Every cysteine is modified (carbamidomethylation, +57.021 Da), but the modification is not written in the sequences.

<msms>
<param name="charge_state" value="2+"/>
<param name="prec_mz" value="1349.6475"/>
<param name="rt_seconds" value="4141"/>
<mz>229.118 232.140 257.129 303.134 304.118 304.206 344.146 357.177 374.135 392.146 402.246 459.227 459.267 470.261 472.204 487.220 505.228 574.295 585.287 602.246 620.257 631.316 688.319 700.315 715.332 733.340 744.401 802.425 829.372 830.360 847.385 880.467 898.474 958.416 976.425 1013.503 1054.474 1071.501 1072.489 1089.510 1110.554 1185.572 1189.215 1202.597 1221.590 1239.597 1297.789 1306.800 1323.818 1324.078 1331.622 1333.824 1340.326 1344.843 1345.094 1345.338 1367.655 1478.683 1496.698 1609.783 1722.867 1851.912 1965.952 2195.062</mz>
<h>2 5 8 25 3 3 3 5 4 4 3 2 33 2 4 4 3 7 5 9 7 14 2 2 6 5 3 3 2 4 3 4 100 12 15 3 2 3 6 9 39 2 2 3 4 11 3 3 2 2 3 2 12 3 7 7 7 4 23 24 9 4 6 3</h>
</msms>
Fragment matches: {"y2+": 232.140, "y4+": 402.246, "y5+": 459.267, "y6+": 574.295, "y7+": 631.316, "y8+": 744.401, "y10+": 898.474, "y11+": 1013.503, "y12+": 1110.554, "y13+": 1239.597, "y14+": 1367.655, "y15+": 1496.698, "y16+": 1609.783, "y17+": 1722.867, "y18+": 1851.912, "y19+": 1965.952, "b3+": 392.146, "b4+": 505.228, "b5+": 620.257, "b6+": 733.340, "b7+": 847.385, "b8+": 976.425, "b9+": 1089.510, "b10+": 1202.597, "y13-H2O+": 1221.590, "y15-H2O+": 1478.683, "b3-H2O+": 374.135, "b4-H2O+": 487.220, "b5-H2O+": 602.246, "b6-H2O+": 715.332, "b7-H2O+": 829.372, "b7-NH3+": 830.360, "b8-H2O+": 958.416, "b9-H2O+": 1071.501, "b9-NH3+": 1072.489, "b10-NH3+": 1185.572, "int(DL)": 229.118, "int(DLD)": 344.146, "int(LNE)": 357.177, "int(LNEI)": 470.261, "int(DLNE)": 472.204}
Proposed sequence: EFDLDLNEIIEQEPDPGLGN(deam)GGLGR (confidence 99%)
Modified residues: deamidation on N20
Theoretical neutral mass: 2697.2770 Da
Mass error: +1.3 ppm
Cleavages seen: 19 of 24
Taxon: Synechocystis sp.
Order not shown by the fragments: E1-D3, P16-G17, G22-L23, G24-R25

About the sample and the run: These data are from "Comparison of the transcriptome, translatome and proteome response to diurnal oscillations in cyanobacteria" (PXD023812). Sample source (organism): Synechocystis sp. PCC 6803 substr. GT-I. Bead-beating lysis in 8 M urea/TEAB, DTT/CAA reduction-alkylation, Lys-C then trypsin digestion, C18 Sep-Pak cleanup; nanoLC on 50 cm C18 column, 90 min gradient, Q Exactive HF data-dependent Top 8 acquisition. Sample details: strain: PCC 6803 substrain GT-I; material: cells; medium: BG-11; setting: turbidostat photobioreactor, artificial day-night light regime, 7% CO2. Proteins were digested with trypsin. Instrument = Q Exactive HF; fragmentation = HCD.